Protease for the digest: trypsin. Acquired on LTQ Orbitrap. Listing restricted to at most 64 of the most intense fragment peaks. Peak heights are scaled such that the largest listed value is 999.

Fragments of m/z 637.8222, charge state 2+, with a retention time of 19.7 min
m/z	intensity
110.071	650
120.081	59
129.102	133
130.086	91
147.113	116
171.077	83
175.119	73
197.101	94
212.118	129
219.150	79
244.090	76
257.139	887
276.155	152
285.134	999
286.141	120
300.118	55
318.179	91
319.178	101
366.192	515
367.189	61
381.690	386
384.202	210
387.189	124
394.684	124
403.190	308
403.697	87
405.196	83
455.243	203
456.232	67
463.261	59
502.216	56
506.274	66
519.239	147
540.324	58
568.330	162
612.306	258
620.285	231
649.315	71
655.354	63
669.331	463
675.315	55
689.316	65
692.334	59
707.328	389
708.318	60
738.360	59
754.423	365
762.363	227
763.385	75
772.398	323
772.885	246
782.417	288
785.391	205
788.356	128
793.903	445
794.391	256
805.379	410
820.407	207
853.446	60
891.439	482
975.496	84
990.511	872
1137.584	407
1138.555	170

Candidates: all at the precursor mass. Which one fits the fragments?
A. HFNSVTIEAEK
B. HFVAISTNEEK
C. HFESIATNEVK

Pick B, HFVAISTNEEK.

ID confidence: 0.99
What each peak is:
285.134 → b2
257.139 → a2
990.511 → y9
110.071 → H immonium
366.192 → b3-H2O
891.439 → y8
1137.584 → y10
707.328 → y6
620.285 → y5
384.202 → b3
820.407 → y7
455.243 → b4
568.330 → b5
276.155 → y2
519.239 → y4
129.102 → y1-H2O
387.189 → y3-H2O
147.113 → y1
319.178 → b6-H2O++
318.179 → int FVA
130.086 → y1-NH3
405.196 → y3
689.316 → y6-H2O
655.354 → b6
120.081 → F immonium
540.324 → a5
502.216 → y4-NH3